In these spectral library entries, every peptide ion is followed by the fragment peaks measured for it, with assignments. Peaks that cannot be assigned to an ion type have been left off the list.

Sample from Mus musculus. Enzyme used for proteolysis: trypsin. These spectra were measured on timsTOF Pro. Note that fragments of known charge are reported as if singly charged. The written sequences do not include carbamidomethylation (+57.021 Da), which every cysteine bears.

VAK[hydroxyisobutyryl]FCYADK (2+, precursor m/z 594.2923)
333.177: 1 y3, 385.245: 11 b3, 496.239: 4 y4, 504.317: 1 a4, 532.314: 3 b4, 656.271: 14 y5, 692.344: 2 b5, 803.339: 41 y6,
855.410: 1 b6, 999.468: 1 y7-H2O, 1017.471: 49 y7, 1041.470: 1 b8, 1088.510: 26 y8, 1187.578: 100 precursor
ID confidence: high